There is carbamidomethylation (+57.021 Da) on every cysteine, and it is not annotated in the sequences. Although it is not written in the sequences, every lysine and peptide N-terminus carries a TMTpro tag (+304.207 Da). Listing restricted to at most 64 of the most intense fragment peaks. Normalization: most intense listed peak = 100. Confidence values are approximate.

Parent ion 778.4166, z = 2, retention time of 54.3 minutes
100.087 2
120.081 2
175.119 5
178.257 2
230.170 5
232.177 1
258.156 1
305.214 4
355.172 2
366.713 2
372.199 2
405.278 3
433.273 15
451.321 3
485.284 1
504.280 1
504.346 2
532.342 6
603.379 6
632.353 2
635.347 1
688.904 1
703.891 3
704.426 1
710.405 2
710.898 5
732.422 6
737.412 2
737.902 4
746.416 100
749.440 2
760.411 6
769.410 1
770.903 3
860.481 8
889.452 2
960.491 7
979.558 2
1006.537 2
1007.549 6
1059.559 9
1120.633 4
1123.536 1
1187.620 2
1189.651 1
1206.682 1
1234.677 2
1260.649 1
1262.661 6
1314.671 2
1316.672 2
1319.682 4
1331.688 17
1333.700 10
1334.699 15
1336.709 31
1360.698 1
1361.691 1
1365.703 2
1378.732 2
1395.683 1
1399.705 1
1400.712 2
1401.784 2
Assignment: QVAEQFLNM[Oxidation]R
Reliability: 0.99
Monoisotopic mass: 1554.8149 Da; Explained intensity: 58%; Bond coverage: 9 of 9; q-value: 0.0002; Organism: Mus musculus; Order not fixed by the main ion series: none
Fragment ions:
| m/z | ion |
|---|---|
| 120.081 | immonium F |
| 175.119 | y1 |
| 258.156 | y2-CH4SO |
| 305.214 | cleaved tag |
| 372.199 | y3-CH4SO |
| 405.278 | a1 |
| 433.273 | b1 |
| 485.284 | y4-CH4SO |
| 504.346 | a2 |
| 532.342 | b2 |
| 603.379 | b3 |
| 632.353 | y5-CH4SO |
| 704.426 | a4 |
| 732.422 | b4 |
| 746.416 | precursor-CH4SO++ |
| 760.411 | y6-CH4SO |
| 769.410 | precursor-H2O++ |
| 860.481 | b5 |
| 889.452 | y7-CH4SO |
| 960.491 | y8-CH4SO |
| 979.558 | a6 |
| 1007.549 | b6 |
| 1059.559 | y9-CH4SO |
| 1120.633 | b7 |
| 1206.682 | a8 |
| 1234.677 | b8 |

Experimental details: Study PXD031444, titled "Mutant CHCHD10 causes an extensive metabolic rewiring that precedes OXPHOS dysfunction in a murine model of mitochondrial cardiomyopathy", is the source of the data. Organism: Mus musculus. Sample details: material: heart. Protein cleavage by trypsin. The instrument in this experiment was Orbitrap Fusion Lumos; ions were fragmented by HCD.